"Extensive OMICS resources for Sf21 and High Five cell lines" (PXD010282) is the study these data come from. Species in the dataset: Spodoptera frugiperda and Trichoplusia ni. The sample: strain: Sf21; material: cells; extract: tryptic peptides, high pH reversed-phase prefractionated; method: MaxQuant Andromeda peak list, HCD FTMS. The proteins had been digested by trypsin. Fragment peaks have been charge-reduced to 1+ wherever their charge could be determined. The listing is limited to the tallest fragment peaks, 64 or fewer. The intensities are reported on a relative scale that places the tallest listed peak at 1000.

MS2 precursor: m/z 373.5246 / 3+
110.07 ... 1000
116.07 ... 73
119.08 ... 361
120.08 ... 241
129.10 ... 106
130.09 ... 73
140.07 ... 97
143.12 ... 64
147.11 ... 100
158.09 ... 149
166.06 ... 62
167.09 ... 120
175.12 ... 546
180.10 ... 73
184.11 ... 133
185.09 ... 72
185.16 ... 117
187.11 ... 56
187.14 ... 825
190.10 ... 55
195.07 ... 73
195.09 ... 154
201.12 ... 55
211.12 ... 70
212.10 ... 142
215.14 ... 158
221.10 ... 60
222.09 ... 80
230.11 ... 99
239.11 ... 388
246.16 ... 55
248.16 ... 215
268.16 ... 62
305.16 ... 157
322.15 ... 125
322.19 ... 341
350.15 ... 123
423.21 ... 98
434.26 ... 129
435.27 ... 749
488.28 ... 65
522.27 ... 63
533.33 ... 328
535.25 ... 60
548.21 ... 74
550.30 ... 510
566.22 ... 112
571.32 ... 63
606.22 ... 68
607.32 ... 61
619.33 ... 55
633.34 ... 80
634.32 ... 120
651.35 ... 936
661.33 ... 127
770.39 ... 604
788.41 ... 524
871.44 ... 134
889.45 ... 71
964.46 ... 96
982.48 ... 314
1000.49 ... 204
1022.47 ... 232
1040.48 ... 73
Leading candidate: TQTHTDLFR (prob. 0.99)
Theoretical neutral mass: 1117.5516 Da
Error: +0.3 ppm
Explained intensity: 56%
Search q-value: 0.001
Precursor neutral mass: 1117.552 Da
Ion assignments: 110.07 imm(H) | 120.08 imm(F) | 158.09 y_1-NH3 | 175.12 y_1 | 211.12 TH-CO internal | 212.10 b_2-H2O | 221.10 TH-H2O internal | 230.11 b_2 | 239.11 TH internal | 305.16 y_2-NH3 | 322.19 y_2 | 435.27 y_3 | 550.30 y_4 | 633.34 y_5-H2O | 634.32 y_5-NH3 | 651.35 y_5 | 770.39 y_6-H2O | 788.41 y_6 | 871.44 y_7-H2O | 889.45 y_7 | 1000.49 y_8-NH3